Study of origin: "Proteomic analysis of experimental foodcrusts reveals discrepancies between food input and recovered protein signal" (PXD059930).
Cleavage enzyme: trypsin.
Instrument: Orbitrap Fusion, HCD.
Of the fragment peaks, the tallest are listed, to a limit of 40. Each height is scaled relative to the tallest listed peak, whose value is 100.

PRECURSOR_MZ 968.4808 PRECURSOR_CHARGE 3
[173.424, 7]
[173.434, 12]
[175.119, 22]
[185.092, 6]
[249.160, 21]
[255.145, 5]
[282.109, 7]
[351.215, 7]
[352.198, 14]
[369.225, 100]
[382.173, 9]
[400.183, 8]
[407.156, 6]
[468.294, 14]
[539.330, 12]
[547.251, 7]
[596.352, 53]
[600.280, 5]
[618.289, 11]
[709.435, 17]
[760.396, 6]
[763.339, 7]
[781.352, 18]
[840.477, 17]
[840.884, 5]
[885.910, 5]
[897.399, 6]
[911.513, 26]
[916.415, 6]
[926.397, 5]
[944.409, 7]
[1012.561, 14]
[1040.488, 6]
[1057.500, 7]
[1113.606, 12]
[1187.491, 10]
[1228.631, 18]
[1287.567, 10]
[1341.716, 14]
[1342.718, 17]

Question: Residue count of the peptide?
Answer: The peptide has 26 residues.

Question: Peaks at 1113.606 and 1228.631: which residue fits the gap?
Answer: Here the gap is 115.025, a match for aspartate (D) with its residue mass of 115.027.

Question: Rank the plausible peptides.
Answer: YIPSNTFAYYDQVLDTTAMLGAVPPR
Probability correct: 99%

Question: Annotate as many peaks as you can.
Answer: 175.119 = y1, 185.092 = internal PS, 249.160 = a2, 255.145 = y2-NH3, 351.215 = y3-H2O, 352.198 = y3-NH3, 369.225 = y3, 382.173 = internal FAY, 400.183 = internal PSNT, 407.156 = internal YDQ, 468.294 = y4, 539.330 = y5, 547.251 = internal PSNTF, 596.352 = y6, 618.289 = internal PSNTFA, 709.435 = y7, 840.477 = y8, 911.513 = y9, 1012.561 = y10, 1057.500 = b9, 1113.606 = y11, 1228.631 = y12, 1341.716 = y13, 1342.718 = y13 iso1

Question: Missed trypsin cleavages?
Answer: No missed sites.

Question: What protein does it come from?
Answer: 5-methyltetrahydropteroyltriglutamate--homocysteine methyltransferase (BvMS1, Q4H1G2, Beta vulgaris), residues 65 to 90.

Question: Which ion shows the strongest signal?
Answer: m/z 369.225 = y3; the last 3 residues (PPR), charge 1+.

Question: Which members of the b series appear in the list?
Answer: b9.